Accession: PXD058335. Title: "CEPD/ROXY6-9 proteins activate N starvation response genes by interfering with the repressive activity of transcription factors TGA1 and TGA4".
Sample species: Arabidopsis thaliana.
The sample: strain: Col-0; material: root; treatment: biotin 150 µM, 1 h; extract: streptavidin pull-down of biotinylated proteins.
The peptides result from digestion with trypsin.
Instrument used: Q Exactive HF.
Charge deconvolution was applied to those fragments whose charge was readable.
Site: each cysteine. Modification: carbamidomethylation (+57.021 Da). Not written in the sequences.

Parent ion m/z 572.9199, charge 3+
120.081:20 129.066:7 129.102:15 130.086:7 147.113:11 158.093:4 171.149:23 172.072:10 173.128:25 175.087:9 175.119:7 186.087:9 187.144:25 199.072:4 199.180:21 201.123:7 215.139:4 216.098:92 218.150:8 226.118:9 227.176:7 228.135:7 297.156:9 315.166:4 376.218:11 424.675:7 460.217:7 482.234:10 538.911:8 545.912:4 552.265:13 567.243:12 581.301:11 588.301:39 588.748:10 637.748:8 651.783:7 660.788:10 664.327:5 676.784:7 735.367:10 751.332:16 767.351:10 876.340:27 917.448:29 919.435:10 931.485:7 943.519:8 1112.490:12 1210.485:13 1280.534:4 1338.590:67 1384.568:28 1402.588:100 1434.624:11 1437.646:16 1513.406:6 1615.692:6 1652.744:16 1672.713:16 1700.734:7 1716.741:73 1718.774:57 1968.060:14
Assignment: TNVPEPAELSEFM(ox)AK plus a calcium ion in place of two protons (+37.947 Da), site not determined
Confidence in the match: 90%
Other possibilities: none found
Annotated peaks:
y12: 1402.588
b2: 216.098
precursor: 1716.741
y12-64: 1338.590
y12-18: 1384.568
b8: 876.340
F immonium: 120.081
y13(2+): 751.332
y1-18: 129.102
precursor-17(3+): 567.243
y10-64: 1112.490
y1: 147.113
y10(2+): 588.748
b3-18: 297.156
y2: 218.150
y2-17: 201.123
y1-17: 130.086
y14: 1615.692
y6-64: 664.327
b2-17: 199.072
b3: 315.166